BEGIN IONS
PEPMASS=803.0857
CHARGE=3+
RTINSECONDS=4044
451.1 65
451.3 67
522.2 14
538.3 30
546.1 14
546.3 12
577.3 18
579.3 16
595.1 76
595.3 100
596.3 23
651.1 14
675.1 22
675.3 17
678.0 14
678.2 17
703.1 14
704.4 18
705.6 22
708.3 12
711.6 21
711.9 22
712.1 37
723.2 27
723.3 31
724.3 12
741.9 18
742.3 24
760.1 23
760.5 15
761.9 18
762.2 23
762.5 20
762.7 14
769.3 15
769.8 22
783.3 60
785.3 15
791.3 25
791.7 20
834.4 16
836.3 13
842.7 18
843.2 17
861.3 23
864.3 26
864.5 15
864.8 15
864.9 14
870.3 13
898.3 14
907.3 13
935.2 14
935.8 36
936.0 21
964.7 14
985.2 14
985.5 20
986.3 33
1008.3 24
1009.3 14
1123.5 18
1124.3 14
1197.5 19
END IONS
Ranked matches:
* (tmtpro)-AAVEWFDGK(glut)DFQGSK(tmtpro) [0.90]
Elemental formula: C98[13C]14H165N21[15N]4O33 | Monoisotopic mass: 2406.2353 Da | Precursor error: -0.0 ppm | Cleavages seen: 11 of 14 | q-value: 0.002 | Protein match: RNA-binding protein EWS (EWSR1, Q01844) | Protein's organism: Homo sapiens | Neutral mass: 2406.235 Da
Labelled peaks:
y1 451.3
y2 538.3
b3 546.1
y3 595.3
y3 M+1 596.3
b4 675.1
b9²⁺ 712.1
y4 723.3
y4 M+1 724.3
b10²⁺ 769.3
b11²⁺ 842.7
b5 861.3
y5 870.3
b13²⁺ 935.8
y6 985.5
b6 1008.3
b6 M+1 1009.3
b7 1123.5
b7 M+1 1124.3

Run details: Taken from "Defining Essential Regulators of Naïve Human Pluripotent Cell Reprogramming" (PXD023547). The sample analysed here came from Homo sapiens. The sample: material: pluripotent stem cell chromatin; extract: anti-PCGF3+5 chromatin immunoprecipitation (RIME). Proteins were cut into peptides with trypsin. The mass spectrometer used was Orbitrap Fusion Lumos, with CID as the fragmentation method. Fragment m/z values are accurate only to about 0.5.